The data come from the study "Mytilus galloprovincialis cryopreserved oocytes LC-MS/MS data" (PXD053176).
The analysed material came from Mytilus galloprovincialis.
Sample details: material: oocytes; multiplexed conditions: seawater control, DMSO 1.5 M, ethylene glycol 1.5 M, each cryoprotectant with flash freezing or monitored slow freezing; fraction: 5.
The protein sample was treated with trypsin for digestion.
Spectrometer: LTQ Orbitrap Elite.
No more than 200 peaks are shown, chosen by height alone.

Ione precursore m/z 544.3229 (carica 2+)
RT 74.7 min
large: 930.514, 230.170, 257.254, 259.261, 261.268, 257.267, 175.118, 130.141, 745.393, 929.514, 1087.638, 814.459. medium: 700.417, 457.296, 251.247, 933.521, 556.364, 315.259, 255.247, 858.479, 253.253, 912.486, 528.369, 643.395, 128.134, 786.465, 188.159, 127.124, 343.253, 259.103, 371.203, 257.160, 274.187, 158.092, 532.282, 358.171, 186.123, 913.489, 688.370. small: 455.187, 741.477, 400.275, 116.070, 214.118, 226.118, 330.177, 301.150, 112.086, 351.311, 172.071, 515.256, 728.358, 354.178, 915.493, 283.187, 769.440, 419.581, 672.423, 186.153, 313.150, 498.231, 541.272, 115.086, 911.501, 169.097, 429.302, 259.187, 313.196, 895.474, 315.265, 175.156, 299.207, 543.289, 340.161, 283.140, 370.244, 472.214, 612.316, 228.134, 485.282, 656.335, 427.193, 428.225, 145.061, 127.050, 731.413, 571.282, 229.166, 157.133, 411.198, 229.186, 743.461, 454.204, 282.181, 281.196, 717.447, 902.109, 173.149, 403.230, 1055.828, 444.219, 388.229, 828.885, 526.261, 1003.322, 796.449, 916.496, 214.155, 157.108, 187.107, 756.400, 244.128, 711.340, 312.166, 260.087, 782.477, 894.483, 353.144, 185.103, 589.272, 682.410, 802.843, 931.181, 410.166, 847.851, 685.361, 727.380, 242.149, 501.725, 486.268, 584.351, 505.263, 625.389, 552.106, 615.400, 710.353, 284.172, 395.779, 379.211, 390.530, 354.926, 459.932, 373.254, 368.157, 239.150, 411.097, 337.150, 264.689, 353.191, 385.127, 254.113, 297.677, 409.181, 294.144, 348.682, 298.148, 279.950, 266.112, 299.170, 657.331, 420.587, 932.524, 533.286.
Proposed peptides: {"(tmt)-IGGVSGNVR": "near certain"}
Modified residues: a TMT 6/10/11-plex tag on the N-terminus
Molecular formula: C43[13C]4H83N14[15N]O14
Calculated monoisotopic mass: 1086.6348 Da
Precursor mass error: -3.3 ppm
Cleavages seen: 8 of 8
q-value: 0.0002
Assignments: 112.086 Imm-R-17, 127.124 tag reporter, 128.134 tag reporter, 130.141 tag reporter, 157.108 y1-18, 158.092 y1-17, 175.118 y1, 214.118 internal GGV, 226.118 internal GVS-18, 230.170 tag ion, 244.128 internal GVS, 257.160 y2-17, 259.103 internal SGN, 274.187 y2, 301.150 internal GGVS, 315.259 a1, 343.253 b1, 358.171 internal VSGN, 371.203 y3-17, 388.229 y3, 400.275 b2, 428.225 y4-17, 429.302 a3, 457.296 b3, 515.256 y5-17, 528.369 a4, 532.282 y5, 533.286 y5 13C, 556.364 b4, 615.400 a5, 625.389 b5-18, 643.395 b5, 672.423 a6, 682.410 b6-18, 688.370 y7, 700.417 b6, 727.380 y8-18, 745.393 y8, 786.465 a7, 796.449 b7-18, 814.459 b7, 1087.638 precursor